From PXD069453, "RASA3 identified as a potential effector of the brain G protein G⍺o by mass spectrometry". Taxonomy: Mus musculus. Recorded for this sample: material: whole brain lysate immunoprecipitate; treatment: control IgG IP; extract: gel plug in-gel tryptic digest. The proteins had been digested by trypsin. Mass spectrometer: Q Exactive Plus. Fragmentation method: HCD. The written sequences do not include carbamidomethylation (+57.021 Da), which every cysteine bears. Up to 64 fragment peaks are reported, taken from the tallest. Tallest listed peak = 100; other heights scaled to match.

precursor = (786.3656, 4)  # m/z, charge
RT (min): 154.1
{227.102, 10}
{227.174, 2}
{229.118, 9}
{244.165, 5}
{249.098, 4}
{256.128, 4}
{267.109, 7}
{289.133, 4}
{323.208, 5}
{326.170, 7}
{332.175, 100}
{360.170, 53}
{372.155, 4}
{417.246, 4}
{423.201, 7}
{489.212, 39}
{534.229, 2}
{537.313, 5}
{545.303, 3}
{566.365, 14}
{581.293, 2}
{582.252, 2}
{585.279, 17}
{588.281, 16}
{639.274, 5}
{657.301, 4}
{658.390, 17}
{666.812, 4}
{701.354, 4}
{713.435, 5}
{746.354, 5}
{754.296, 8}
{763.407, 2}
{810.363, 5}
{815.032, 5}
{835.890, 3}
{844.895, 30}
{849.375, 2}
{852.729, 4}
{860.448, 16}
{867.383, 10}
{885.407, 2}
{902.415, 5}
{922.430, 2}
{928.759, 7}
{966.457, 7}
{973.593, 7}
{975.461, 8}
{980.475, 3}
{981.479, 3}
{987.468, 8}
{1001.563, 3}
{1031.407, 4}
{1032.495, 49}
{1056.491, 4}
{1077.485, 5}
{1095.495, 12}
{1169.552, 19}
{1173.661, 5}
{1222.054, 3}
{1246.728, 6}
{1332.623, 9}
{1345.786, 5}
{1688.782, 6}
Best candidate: (+26.02)-FWEVISDEHGIDPTGTYHGDSDLQLER
Conf.: 0.90
Lower-ranked matches: none close
Precursor mass error: +0.5 ppm | Backbone bonds with an ion: 12 of 26 | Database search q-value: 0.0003 | Precursor neutral mass: 3141.433 Da | Order taken from the database: F1-W2, I5-I11, P13-T16, G19-D20, S21-D22, L25-R27
Explained peaks: 332.18 is a2+, 360.17 is b2+, 1032.50 is y9+, 489.21 is b3+, 844.90 is y15++, 1169.55 is y10+, 585.28 is y10++, 658.39 is y5+, 588.28 is b4+, 860.45 is y7+, 1332.62 is y11+, 229.12 is int EV, 423.20 is int HGID, 326.17 is int IDP, 267.11 is int EH, 1688.78 is y15+, 902.42 is y16++, 657.30 is int PTGTYH, 256.13 is int PTG, 249.10 is int EH-H2O, 666.81 is y11++, 417.25 is y3+, 835.89 is y15-H2O++, 545.30 is y4+, 885.41 is y24+++